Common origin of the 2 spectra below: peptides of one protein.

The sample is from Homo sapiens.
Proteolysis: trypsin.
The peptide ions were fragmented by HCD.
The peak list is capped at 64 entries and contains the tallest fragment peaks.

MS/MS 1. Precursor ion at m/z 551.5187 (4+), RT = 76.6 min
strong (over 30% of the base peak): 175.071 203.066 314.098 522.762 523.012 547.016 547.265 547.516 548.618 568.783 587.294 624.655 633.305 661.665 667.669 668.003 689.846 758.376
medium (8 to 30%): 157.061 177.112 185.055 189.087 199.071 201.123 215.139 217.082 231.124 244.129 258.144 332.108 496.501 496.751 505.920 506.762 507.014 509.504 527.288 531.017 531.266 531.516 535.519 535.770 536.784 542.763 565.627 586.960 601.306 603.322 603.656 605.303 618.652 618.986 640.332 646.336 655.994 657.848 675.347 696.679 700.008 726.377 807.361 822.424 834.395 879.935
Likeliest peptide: DSELDKHLESRVEEIM(+15.99)EK
P(correct): 99%
Labelled peaks: 175.071 [a2]; 185.055 [b2-H2O]; 189.087 [int SE-CO]; 199.071 [int SE-H2O]; 203.066 [b2]; 217.082 [int SE]; 244.129 [int DK]; 258.144 [y2-H2O]; 314.098 [b3-H2O]; 332.108 [b3]; 505.920 [y12^3+]; 522.762 [y17^4+]; 523.012 [y17^4+ M+1]; 535.519 [prec-CH4SO^4+]; 535.770 [prec-CH4SO^4+ M+1]; 536.784 [y9-CH4SO^2+]; 547.016 [prec-H2O^4+]; 547.265 [prec-NH3^4+]; 547.516 [prec-NH3^4+ M+1]; 548.618 [y13^3+]; 568.783 [y9^2+]; 586.960 [y14^3+]; 587.294 [y14^3+ M+1]; 601.306 [y10-CH4SO^2+]; 624.655 [y15^3+]; 633.305 [y10^2+]; 657.848 [y11-CH4SO^2+]; 667.669 [y16^3+]; 668.003 [y16^3+ M+1]; 689.846 [y11^2+]; 696.679 [y17^3+]; 726.377 [y12-CH4SO^2+]; 758.376 [y12^2+]; 807.361 [b7-H2O]; 822.424 [y13^2+]; 834.395 [b14^2+]; 879.935 [y14^2+]

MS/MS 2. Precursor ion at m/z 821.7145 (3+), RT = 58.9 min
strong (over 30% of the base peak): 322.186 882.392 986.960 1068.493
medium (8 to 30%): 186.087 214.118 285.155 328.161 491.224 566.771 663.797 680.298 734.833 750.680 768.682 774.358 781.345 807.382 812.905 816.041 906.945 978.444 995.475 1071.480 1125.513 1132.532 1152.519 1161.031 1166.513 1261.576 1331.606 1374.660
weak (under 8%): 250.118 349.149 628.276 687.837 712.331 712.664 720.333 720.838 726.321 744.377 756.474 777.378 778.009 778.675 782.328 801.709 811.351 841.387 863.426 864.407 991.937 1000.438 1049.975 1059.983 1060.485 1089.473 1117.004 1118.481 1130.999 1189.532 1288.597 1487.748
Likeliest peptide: (+43.01)-VANYC(+57.02)STHLLEHITTNEDFR
P(correct): 99%
Labelled peaks: 186.087 [int AN]; 214.118 [b2]; 322.186 [y2]; 328.161 [b3]; 349.149 [int ANY]; 491.224 [b4]; 566.771 [y9^2+]; 680.298 [y5]; 687.837 [y11^2+]; 712.664 [y17^3+]; 726.321 [b12-NH3^2+]; 734.833 [b12^2+]; 744.377 [y12^2+]; 750.680 [y18^3+]; 774.358 [y19^3+]; 781.345 [y6]; 812.905 [y13^2+]; 816.041 [prec-NH3^3+]; 863.426 [y14^2+]; 882.392 [y7]; 906.945 [y15^2+]; 978.444 [y8-NH3]; 986.960 [y16^2+]; 995.475 [y8]; 1059.983 [y17-NH3^2+]; 1060.485 [y17-NH3^2+ M+1]; 1068.493 [y17^2+]; 1071.480 [b18^2+]; 1089.473 [b9]; 1117.004 [y18-NH3^2+]; 1125.513 [y18^2+]; 1132.532 [y9]; 1152.519 [y19-NH3^2+]; 1161.031 [y19^2+]; 1261.576 [y10]; 1331.606 [b11]; 1374.660 [y11]; 1487.748 [y12]

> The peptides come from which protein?
Protein phosphatase 1B (PPM1B, O75688).

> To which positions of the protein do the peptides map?
VANYCSTHLLEHITTNEDFR (67-86), DSELDKHLESRVEEIMEK (309-326).

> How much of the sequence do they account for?
38 of 479 residues; coverage 8%.